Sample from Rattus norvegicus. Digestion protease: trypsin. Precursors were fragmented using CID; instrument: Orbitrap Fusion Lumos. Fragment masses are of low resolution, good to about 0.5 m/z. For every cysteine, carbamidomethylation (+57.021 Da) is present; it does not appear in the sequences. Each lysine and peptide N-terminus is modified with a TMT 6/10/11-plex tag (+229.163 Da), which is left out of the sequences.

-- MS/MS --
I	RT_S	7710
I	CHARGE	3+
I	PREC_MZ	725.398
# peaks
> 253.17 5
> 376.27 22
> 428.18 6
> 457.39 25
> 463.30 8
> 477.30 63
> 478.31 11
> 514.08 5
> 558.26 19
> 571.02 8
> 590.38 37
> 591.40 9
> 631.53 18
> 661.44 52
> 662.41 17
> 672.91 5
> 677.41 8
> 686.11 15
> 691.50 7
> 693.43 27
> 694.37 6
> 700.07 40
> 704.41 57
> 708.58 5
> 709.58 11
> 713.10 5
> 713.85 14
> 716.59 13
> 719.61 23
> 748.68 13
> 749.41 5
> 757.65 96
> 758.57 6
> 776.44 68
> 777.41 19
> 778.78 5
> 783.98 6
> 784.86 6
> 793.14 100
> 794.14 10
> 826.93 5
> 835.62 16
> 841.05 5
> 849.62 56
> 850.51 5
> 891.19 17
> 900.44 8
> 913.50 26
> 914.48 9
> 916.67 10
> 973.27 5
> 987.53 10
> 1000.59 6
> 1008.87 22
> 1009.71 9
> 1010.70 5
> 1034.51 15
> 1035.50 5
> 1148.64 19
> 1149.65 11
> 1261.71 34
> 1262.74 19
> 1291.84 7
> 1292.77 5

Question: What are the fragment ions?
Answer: 793.14 b12++, 757.65 b11++, 776.44 y5, 477.30 y2, 704.41 b4-NH3, 849.62 b13++, 661.44 y4, 700.07 b10++, 590.38 y3, 1261.71 b9, 693.43 a4, 913.50 y6, 457.39 y6++, 719.61 prec-H2O+++, 376.27 y1, 777.41 y5 iso1, 558.26 b3, 1148.64 b8, 1262.74 b9 iso1, 631.53 b9++, 662.41 y4 iso1, 1034.51 b7, 478.31 y2 iso1, 1149.65 b8 iso1, 916.67 y14++, 914.48 y6 iso1, 591.40 y3 iso1, 900.44 b14++, 571.02 y8++, 783.98 b12-H2O++, 514.08 y7++, 1035.50 b7 iso1

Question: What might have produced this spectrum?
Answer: LSQYPSENLHDAITK 99%

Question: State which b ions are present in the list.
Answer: b3, b7, b8, b9, b10, b11, b12, b13 and b14.

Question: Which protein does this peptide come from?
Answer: von Willebrand factor A domain-containing protein 8 (Vwa8, A0A0G2K3W1), residues 668 to 682; number of other genes with the same peptide: 1.

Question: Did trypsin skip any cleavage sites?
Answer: None present.